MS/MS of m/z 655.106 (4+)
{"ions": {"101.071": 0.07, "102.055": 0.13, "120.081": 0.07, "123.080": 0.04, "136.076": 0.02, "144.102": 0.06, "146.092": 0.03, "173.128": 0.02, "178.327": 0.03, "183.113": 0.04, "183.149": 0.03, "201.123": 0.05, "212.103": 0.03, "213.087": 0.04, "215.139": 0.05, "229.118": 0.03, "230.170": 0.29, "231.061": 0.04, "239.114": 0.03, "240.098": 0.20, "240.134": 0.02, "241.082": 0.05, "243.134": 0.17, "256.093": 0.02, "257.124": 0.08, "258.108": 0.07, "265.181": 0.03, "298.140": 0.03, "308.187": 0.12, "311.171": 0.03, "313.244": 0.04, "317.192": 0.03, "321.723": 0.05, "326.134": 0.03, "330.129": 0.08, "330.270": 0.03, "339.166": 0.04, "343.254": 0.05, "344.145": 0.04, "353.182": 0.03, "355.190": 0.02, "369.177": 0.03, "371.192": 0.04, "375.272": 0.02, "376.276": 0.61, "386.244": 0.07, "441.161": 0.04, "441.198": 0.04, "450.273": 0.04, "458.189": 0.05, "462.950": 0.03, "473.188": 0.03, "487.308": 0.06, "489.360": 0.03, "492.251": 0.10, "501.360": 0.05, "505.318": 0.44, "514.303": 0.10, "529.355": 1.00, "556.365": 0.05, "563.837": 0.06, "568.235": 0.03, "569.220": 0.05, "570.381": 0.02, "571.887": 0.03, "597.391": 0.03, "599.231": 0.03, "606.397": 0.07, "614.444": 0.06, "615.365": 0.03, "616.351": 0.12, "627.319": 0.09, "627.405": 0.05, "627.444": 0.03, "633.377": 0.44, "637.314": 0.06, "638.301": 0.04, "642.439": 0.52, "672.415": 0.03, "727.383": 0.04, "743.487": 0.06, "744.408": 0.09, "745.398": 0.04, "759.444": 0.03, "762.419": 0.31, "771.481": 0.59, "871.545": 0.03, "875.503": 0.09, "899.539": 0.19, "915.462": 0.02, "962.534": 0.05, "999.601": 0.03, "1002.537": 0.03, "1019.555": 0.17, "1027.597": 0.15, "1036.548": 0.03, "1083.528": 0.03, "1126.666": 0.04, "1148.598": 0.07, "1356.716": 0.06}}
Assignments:
376.276 y(1)
505.318 y(2)
633.377 y(3)
317.192 y(3)++
762.419 y(4)
875.503 y(5)
962.534 y(6)
1019.555 y(7)
1148.598 y(8)
529.355 b(2)
265.181 b(2)++
642.439 b(3)
321.723 b(3)++
771.481 b(4)
386.244 b(4)++
899.539 b(5)
450.273 b(5)++
1027.597 b(6)
514.303 b(6)++
1126.666 b(7)
563.837 b(7)++
1356.716 b(9)
487.308 y(2)-H2O
615.365 y(3)-H2O
616.351 y(3)-NH3
308.187 y(3)-H2O++
744.408 y(4)-H2O
745.398 y(4)-NH3
1002.537 y(7)-NH3
501.360 a(2)
614.444 a(3)
743.487 a(4)
871.545 a(5)
999.601 a(6)
173.128 int(SL-CO)
183.113 int(SL-H2O)
201.123 int(SL)
215.139 int(LE-CO)
229.118 int(DL)
231.061 int(DD)
240.098 int(EQ-H2O)
243.134 int(LE)
257.124 int(QQ)
258.108 int(EQ)
330.129 int(VDD)
344.145 int(DDL)
353.182 int(LEQ-H2O)
371.192 int(LEQ)
458.189 int(QVDD)
473.188 int(DDLE)
101.071 immonium Q
102.055 immonium E
230.170 cleaved tag
Rank 1: (tmt)-VK(lac)LEQQVDDLEGSLEQEK(tmt), leaning, 75%

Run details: The specimen is from Mus musculus. The proteins had been digested by trypsin. Acquired on Orbitrap Fusion Lumos.